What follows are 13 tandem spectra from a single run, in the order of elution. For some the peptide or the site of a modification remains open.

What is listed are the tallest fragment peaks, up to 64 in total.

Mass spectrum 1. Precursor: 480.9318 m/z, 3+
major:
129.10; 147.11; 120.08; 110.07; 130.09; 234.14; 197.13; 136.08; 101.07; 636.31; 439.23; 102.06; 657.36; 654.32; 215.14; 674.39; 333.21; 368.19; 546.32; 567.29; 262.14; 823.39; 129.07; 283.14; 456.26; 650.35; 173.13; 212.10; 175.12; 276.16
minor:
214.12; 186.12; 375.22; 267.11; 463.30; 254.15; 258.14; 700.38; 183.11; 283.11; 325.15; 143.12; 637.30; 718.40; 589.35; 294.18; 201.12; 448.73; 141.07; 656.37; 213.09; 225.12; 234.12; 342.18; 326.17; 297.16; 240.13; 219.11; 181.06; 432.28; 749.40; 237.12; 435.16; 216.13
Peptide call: (cam)-VPNAQSLQNVVSK, 75%
Interpreted peaks:
101.07	imm(Q)
129.10	a1
130.09	y1-NH3
147.11	y1
173.13	internal-SL-CO
183.11	internal-SL-H2O
186.12	internal-NV-CO
201.12	internal-SL
212.10	internal-PN
214.12	internal-NV
216.13	y2-H2O
234.14	y2
254.15	b2
283.14	internal-PNA
333.21	y3
342.18	internal-QNV
368.19	b3
432.28	y4
439.23	b4
546.32	y5
567.29	b5
636.31	b6-H2O
637.30	b6-NH3
654.32	b6
656.37	y6-H2O
657.36	y6-NH3
674.39	y6
749.40	b7-H2O

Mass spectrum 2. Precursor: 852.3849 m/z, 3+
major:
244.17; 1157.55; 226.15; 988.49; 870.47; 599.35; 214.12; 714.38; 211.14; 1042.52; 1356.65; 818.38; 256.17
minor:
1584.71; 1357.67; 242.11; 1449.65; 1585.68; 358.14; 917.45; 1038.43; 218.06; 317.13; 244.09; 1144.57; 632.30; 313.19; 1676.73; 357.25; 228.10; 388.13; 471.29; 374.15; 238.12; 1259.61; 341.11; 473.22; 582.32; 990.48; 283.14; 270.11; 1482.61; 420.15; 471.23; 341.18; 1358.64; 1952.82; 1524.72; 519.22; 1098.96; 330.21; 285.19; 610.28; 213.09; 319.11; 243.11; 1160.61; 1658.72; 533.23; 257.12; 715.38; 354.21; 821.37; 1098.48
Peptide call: VGVGC(cam)TSLGSM(cam)YEDGDGVDQNIPK, 15%; alternatively (cam)-VGVGC(cam)TSLGSMYEDGDGVDQNIPK, 10%
Interpreted peaks for the leading candidate:
211.14	internal-IP
214.12	internal-GVG
218.06	internal-GC(cam)
226.15	y2-H2O
243.11	internal-QN
244.09	internal-DQ
244.17	y2
256.17	b3
285.19	a4
313.19	b4
317.13	internal-VGC(cam)
319.11	internal-GC(cam)T
357.25	y3
358.14	internal-DQN
374.15	internal-GVGC(cam)
471.29	y4
473.22	b5
582.32	y5-NH3
599.35	y5
714.38	y6
870.47	y8
1042.52	y10
1157.55	y11
1449.65	y13

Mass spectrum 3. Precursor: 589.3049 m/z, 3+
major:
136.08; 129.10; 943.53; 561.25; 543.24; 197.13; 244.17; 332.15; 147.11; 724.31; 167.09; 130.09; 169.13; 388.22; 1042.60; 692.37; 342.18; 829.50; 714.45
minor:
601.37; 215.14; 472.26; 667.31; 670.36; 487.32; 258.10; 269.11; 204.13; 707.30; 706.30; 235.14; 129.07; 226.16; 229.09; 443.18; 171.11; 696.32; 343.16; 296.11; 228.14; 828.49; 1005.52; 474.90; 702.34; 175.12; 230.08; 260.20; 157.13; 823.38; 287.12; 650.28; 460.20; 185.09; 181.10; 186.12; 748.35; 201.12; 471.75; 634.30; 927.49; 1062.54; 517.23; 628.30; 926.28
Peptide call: (cam)-HHQTYVDNLNNLIK, 45%; alternatively HH(cam)QTYVDNLNNLIK, 15%; alternatively H(cam)HQTYVDNLNNLIK, 10%
Interpreted peaks for the leading candidate:
129.10	y1-H2O
130.09	y1-NH3
136.08	imm(Y)
147.11	y1
167.09	a1
228.14	internal-NL
229.09	internal-NN
230.08	internal-DN
244.17	y4^2+
260.20	y2
332.15	b2
342.18	internal-NLN
343.16	internal-DNL
443.18	b3-NH3
460.20	b3
487.32	y4
543.24	b4-H2O
561.25	b4
601.37	y5
696.32	a5
706.30	b5-H2O
714.45	y6
724.31	b5
823.38	b6
828.49	y7
943.53	y8
1042.60	y9

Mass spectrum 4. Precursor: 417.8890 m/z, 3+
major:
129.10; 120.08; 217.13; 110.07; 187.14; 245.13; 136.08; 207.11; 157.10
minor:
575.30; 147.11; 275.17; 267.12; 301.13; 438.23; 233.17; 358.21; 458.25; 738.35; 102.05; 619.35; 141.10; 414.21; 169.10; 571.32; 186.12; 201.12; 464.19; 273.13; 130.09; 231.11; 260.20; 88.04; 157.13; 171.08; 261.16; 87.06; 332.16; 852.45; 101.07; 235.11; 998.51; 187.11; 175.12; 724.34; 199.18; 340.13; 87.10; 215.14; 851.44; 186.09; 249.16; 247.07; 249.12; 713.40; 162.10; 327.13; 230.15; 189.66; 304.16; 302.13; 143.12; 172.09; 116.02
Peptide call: GVPFLYHYK(cam)A, 70%
Interpreted peaks:
110.07	imm(H)
120.08	imm(F)
129.10	a2
136.08	imm(Y)
157.10	b2
217.13	internal-PF-CO
233.17	internal-FL-CO
245.13	internal-PF
261.16	internal-FL
273.13	internal-YH-CO
275.17	y2
301.13	internal-YH
358.21	internal-PFL
414.21	internal-LYH
438.23	y3
464.19	internal-YHY
575.30	y4
738.35	y5
851.44	y6
998.51	y7

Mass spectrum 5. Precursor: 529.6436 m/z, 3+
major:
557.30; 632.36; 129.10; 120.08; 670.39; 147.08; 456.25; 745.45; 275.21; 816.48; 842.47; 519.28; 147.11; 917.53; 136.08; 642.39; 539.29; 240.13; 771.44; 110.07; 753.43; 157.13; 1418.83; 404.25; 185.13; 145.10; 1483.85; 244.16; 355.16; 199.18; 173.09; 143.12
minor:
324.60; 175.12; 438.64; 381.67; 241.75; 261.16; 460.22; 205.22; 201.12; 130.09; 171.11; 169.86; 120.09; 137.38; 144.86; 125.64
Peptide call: (cam)-RIETITALLDEKK, 65%; alternatively RIE(cam)TITALLDEKK, 5%
Interpreted peaks for the leading candidate:
129.10	y1-H2O
130.09	y1-NH3
145.10	internal-TA-CO
147.11	y1
157.13	internal-AL-CO
173.09	internal-TA
185.13	internal-AL
275.21	y2
404.25	y3
456.25	b3
519.28	y4
539.29	b4-H2O
557.30	b4
632.36	y5
670.39	b5
745.45	y6
753.43	b6-H2O
771.44	b6
816.48	y7
842.47	b7
917.53	y8

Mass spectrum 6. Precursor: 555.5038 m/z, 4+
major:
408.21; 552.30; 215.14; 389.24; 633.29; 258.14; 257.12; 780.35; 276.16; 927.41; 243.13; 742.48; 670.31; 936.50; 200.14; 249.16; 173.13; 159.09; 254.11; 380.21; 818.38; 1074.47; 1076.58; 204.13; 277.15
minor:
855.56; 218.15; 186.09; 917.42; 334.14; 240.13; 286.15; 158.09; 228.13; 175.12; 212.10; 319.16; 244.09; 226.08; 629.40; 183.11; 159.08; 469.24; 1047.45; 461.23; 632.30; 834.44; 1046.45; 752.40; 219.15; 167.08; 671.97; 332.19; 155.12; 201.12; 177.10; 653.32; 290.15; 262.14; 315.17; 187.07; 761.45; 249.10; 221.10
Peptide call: (cam)-RGHFDAGEFVEHFGDENAK, 65%; alternatively RGH(cam)FDAGEFVEHFGDENAK, 10%
Interpreted peaks for the leading candidate:
200.14	y2-H2O
201.12	y2-NH3
218.15	y2
244.09	internal-DAG
315.17	y3-NH3
332.19	y3
334.14	internal-FDA
380.21	a3
408.21	b3
461.23	y4
633.29	y6
670.31	b5
780.35	y7
917.42	y8
927.41	b8
1046.45	y9
1047.45	y9 isotope
1074.47	b9

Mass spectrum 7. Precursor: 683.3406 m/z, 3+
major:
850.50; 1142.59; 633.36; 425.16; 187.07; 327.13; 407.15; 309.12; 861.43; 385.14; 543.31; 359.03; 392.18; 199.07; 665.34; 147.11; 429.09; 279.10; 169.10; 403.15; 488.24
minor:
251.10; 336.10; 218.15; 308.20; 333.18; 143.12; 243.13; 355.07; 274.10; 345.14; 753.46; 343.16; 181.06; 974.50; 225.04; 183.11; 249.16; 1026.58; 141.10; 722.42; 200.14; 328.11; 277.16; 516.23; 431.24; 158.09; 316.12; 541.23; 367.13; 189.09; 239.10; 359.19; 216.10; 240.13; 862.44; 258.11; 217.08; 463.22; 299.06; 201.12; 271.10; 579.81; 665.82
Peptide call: ESQVDYLAPAIGTSH(cam)GAFK, 35%
Interpreted peaks:
147.11	y1
183.11	y3^2+
189.09	a2
199.07	b2-H2O
217.08	b2
240.13	internal-APA
277.16	y2-NH3
327.13	b3-H2O
328.11	b3-NH3
343.16	internal-QVD
345.14	b3
359.19	internal-IGTS
392.18	internal-DYL
463.22	internal-DYLA
541.23	b5-H2O
861.43	y8
974.50	y9
1142.59	y11

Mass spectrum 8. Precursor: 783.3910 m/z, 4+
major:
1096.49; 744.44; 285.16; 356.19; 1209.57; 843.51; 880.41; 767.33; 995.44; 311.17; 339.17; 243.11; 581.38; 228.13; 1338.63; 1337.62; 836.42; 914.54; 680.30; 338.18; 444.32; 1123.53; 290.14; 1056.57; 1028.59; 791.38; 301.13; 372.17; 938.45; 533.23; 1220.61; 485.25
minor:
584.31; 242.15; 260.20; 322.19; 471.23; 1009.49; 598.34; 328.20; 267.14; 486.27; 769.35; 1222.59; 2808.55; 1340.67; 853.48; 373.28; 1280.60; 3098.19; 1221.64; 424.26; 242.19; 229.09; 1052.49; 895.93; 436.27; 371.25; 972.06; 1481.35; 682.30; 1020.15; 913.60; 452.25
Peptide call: KLFNC(cam)QFANVQAHSGSQANNAVYHALLK, 90%
Protein's organism: Helicobacter pylori
Interpreted peaks:
242.19	b2
260.20	y2
285.16	internal-ANV
322.19	internal-HAL
371.25	b3-H2O
372.17	internal-YHA
373.28	y3
444.32	y4
471.23	internal-AVYH
485.25	internal-YHAL
486.27	b4-NH3
581.38	y5
744.44	y6
791.38	b6
843.51	y7
914.54	y8
938.45	b7
1009.49	b8
1028.59	y9
1123.53	b9
1222.59	b10

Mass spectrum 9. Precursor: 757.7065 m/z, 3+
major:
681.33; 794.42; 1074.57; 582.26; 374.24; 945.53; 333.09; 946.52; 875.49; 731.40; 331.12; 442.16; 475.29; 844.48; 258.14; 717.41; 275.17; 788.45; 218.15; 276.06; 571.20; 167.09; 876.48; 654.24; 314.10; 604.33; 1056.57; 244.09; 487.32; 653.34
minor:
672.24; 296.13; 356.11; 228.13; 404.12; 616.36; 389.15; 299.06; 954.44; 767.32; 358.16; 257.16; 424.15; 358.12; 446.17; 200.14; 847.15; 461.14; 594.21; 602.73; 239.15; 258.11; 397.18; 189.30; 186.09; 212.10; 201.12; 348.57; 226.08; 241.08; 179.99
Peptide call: (cam)-HTTNAVIC(cam)DGAGAASALETGVAK, 60%; alternatively H(cam)TTNAVIC(cam)DGAGAASALETGVAK, 15%
Interpreted peaks for the leading candidate:
167.09	a1
186.09	internal-NA
200.14	y2-H2O
201.12	y2-NH3
218.15	y2
228.13	internal-GVA
244.09	internal-DGA
258.14	internal-TGV
276.06	internal-C(cam)D
296.13	b2
333.09	internal-C(cam)DG
374.24	y4
389.15	internal-IC(cam)D
397.18	b3
404.12	internal-C(cam)DGA
446.17	internal-IC(cam)DG
475.29	y5
582.26	b5
604.33	y6
681.33	b6
717.41	y7
788.45	y8
794.42	b7
875.49	y9
946.52	y10
954.44	b8
1056.57	y12-H2O
1074.57	y12

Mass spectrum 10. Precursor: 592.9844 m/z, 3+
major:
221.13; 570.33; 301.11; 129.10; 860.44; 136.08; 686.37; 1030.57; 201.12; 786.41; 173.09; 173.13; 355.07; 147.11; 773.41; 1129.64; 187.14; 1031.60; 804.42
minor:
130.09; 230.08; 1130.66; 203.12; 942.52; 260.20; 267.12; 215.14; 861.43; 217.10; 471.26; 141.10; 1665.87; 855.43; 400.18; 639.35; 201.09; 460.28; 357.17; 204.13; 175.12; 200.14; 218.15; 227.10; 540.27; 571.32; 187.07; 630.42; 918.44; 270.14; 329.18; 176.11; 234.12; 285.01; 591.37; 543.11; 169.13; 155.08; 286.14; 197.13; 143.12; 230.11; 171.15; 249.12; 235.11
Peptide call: (cam)-KGDLVFSISSPELEAK, 40%; alternatively KGD(cam)LVFSISSPELEAK, 20%; alternatively K(cam)GDLVFSISSPELEAK, 10%
Interpreted peaks for the leading candidate:
129.10	y1-H2O
130.09	y1-NH3
147.11	y1
200.14	y2-H2O
201.12	y2-NH3
218.15	y2
286.14	internal-GDL
329.18	y3-H2O
460.28	y4
471.26	b4
540.27	internal-PELEA
570.33	b5
686.37	y6
773.41	y7
786.41	b7-H2O
804.42	b7
860.44	y8

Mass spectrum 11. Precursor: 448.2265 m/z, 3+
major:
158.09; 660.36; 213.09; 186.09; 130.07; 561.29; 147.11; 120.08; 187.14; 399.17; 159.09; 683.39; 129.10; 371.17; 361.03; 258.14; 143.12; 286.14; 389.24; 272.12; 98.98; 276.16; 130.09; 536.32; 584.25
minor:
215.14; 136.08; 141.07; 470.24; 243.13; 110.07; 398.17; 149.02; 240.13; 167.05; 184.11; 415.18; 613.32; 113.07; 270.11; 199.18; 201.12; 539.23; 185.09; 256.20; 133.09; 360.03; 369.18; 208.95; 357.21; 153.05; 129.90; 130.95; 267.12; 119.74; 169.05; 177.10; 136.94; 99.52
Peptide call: (cam)-GAPDWVVGDLEK, 70%
Interpreted peaks:
129.10	y1-H2O
130.09	y1-NH3
147.11	y1
158.09	a2
159.09	imm(W)
185.09	internal-PD-CO
186.09	b2
213.09	internal-PD
215.14	internal-LE-CO
243.13	internal-LE
258.14	y2-H2O
272.12	internal-VGD
276.16	y2
286.14	internal-GDL
389.24	y3
398.17	b4
399.17	internal-PDW
415.18	internal-GDLE
561.29	y5
584.25	b5
660.36	y6

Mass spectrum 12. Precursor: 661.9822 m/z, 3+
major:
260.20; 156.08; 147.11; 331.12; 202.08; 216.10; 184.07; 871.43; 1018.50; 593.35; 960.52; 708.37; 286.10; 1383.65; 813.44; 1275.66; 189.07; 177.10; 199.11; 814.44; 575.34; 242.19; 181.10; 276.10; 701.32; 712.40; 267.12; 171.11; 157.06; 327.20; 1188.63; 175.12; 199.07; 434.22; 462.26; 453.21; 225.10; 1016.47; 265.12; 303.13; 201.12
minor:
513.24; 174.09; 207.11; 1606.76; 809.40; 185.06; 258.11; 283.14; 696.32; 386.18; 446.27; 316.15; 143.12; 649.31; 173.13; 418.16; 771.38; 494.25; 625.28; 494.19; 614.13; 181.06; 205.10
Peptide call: (cam)-SGEYSQSDLFTHISDIK, 35%; alternatively (cam)-SGEYSQSDIFTHISDIK, 35%
Interpreted peaks for the leading candidate:
147.11	y1
174.09	a2
184.07	b2-H2O
202.08	b2
242.19	y2-H2O
260.20	y2
303.13	a3
331.12	b3
386.18	internal-FTH
453.21	internal-HISD
462.26	y4
494.19	b4
575.34	y5
712.40	y6
813.44	y7
960.52	y8
1188.63	y10
1275.66	y11

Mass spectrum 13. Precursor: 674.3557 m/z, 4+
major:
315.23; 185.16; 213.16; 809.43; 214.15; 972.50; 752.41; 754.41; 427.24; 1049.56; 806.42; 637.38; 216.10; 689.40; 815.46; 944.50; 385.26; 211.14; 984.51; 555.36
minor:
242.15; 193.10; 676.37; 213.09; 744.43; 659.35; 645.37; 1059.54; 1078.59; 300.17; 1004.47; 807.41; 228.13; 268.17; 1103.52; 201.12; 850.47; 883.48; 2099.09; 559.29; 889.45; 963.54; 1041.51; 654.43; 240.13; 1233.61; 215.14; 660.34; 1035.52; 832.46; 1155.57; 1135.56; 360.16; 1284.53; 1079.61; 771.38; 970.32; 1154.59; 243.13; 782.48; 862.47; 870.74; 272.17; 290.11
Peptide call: GNVRPIN(deam)GYSQGVELELYYRPIR, 90%
Interpreted peaks:
385.26	y3
427.24	b4
637.38	b6
676.37	y10^2+
752.41	b7
754.41	y12^2+
809.43	b8
850.47	y6-NH3
944.50	a9
963.54	y7-NH3
972.50	b9
1041.51	b10-H2O
1059.54	b10
1155.57	b20^2+

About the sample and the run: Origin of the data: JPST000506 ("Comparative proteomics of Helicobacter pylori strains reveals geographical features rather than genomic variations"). The proteins underwent trypsin digestion.